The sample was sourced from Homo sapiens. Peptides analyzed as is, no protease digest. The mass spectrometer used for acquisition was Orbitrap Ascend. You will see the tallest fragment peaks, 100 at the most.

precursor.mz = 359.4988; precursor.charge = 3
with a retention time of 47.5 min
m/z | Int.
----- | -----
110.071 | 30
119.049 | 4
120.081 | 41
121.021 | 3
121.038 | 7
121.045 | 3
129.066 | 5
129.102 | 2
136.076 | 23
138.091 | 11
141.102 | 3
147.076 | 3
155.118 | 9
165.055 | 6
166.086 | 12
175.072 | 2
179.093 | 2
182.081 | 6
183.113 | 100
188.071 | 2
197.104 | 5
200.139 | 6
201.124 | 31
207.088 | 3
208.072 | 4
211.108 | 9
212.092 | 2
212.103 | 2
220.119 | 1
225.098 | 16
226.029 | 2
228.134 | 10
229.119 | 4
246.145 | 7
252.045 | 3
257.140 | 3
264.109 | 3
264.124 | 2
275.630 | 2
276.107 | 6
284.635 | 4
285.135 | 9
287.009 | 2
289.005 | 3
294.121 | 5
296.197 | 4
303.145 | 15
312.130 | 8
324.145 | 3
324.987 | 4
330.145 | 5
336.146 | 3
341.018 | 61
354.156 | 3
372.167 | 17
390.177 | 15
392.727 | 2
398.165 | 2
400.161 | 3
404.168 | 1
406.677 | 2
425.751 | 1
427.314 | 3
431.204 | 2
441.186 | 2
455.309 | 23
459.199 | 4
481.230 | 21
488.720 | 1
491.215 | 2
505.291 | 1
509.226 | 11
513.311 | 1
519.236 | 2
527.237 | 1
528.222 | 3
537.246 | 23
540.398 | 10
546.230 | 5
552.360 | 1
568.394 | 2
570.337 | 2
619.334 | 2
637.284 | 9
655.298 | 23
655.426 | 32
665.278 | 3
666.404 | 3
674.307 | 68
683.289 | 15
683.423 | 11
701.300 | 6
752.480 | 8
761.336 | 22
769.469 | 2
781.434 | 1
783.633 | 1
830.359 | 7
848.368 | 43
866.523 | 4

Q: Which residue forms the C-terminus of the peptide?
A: Phenylalanine, F.

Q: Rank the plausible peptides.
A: EVSSHFSHF [near certain]

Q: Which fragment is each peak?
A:
m/z 674.307: y5
m/z 848.368: y7
m/z 120.081: immonium F
m/z 201.124: a2
m/z 110.071: immonium H
m/z 537.246: y4
m/z 761.336: y6
m/z 372.167: y3-H2O
m/z 303.145: y2
m/z 390.177: y3
m/z 166.086: y1
m/z 509.226: internal-HFSH
m/z 285.135: y2-H2O
m/z 211.108: b2-H2O
m/z 312.130: internal-SSH
m/z 830.359: y7-H2O
m/z 294.121: internal-SSH-H2O
m/z 459.199: internal-SSHF
m/z 229.119: b2
m/z 519.236: y4-H2O